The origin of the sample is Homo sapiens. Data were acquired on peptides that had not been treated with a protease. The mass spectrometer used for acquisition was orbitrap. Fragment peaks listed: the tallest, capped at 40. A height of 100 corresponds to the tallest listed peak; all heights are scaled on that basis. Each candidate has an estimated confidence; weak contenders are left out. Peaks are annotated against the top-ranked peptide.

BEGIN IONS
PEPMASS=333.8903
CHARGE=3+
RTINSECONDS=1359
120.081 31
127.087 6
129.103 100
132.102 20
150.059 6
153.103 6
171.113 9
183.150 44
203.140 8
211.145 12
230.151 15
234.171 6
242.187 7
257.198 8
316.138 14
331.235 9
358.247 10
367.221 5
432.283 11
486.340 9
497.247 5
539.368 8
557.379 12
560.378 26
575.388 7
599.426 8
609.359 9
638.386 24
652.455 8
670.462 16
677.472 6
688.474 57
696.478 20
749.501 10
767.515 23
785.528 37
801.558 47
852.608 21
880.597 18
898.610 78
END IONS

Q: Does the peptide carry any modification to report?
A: No reportable modification.

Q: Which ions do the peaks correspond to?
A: {"132.102": "y1 +L", "203.140": "y2 +A", "331.235": "y3 +K", "432.283": "y4 +T", "560.378": "y5 +K", "688.474": "y6 +K", "801.558": "y7 +L", "898.610": "y8 +P", "670.462": "y6-H2O", "880.597": "y8-H2O", "171.113": "a2", "358.247": "KKT internal", "486.340": "KKTK internal", "696.478": "PLKKTK internal"}

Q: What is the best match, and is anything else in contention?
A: TPLKKTKAL, probability 99%

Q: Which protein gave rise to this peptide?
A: N-acetylglucosamine-6-sulfatase (GNS, P15586), residues 65 to 73.

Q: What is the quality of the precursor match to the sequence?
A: Expected m/z 333.8902; deviation +0.3 ppm.

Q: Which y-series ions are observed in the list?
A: y1, y2, y3, y4, y5, y6, y7 and y8.